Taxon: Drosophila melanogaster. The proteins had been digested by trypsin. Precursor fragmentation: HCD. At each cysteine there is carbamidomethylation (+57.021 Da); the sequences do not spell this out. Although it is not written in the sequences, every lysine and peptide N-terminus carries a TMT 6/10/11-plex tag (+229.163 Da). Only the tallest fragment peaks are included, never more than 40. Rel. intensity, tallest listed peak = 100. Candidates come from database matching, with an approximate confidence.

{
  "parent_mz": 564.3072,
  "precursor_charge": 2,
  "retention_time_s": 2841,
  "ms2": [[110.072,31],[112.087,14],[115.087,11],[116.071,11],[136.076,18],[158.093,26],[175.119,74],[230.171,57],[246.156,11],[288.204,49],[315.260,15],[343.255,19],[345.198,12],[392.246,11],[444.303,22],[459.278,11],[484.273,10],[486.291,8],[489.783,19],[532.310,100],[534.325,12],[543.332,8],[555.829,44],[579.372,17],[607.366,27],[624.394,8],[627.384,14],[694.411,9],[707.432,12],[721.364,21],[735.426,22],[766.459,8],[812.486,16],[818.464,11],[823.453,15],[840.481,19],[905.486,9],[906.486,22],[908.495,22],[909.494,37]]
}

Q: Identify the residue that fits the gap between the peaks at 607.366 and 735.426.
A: The match is glutamine (Q): gap 128.060, residue mass 128.059.

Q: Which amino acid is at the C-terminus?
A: It is arginine (R).

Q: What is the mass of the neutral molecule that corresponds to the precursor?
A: Evaluating 2 × (m/z − 1.00728) gives 1126.600 Da.

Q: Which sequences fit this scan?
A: ITYQM[Oxidation]AR
Confidence in the match: 0.99
Alternative assignments: n/a

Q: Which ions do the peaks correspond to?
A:
ion	m/z
imm. R-NH3	112.087
imm. Y	136.076
y_1-NH3	158.093
y_1	175.119
cleaved tag	230.171
y_2	246.156
a_1	315.260
b_1	343.255
b_2	444.303
p-CH4SO++	532.310
a_3	579.372
b_3	607.366
a_4	707.432
y_6-CH4SO	721.364
b_4	735.426
b_5-CH4SO	818.464

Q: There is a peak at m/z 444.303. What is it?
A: That peak, m/z 444.303, is b_2: the first 2 residues (IT), charge 1+.

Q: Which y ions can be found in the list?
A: y1 and y2.